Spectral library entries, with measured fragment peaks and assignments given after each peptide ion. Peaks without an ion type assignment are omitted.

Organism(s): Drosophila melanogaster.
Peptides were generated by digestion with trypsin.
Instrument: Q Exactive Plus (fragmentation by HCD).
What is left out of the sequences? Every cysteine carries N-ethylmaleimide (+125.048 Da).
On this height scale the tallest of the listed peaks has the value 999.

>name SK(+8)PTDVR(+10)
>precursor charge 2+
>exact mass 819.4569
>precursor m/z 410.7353
#peak_mz  I(rel)  Annotation
60.045  24  a1
70.066  83  imm P
72.082  56  imm V
185.128  69  y1
206.138  131  b2-H2O
207.122  34  b2-NH3
224.149  410  b2
284.196  532  y2
299.166  371  y5^2+
314.135  65  PTD internal
367.220  26  y6^2+
399.222  22  y3
401.728  21  prec-H2O^2+
500.271  38  y4
537.278  37  b5
579.310  27  y5-H2O
597.324  999  y5
Conf.: almost certain, 99%

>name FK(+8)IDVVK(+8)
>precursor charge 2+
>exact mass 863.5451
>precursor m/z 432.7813
#peak_mz  I(rel)  Annotation
72.082  305  imm V
86.097  422  imm L/I
88.040  12  imm D
120.081  505  imm F
137.117  999  y1-H2O
155.127  226  y1
199.144  15  VV internal
201.124  21  ID-CO internal
215.103  21  DV internal
229.119  21  ID internal
254.196  73  y2
267.159  24  b2-NH3
284.185  131  b2
328.187  95  IDV internal
353.264  62  y3
359.246  134  y6^2+
397.269  37  b3
423.770  23  prec-H2O^2+
427.255  26  IDVV internal
464.297  12  K(+8)IDV internal
468.291  72  y4
512.300  21  b4
563.366  21  y5-H2O
581.375  391  y5
611.367  42  b5
710.433  16  b6
717.484  56  y6
Conf.: almost certain, 99%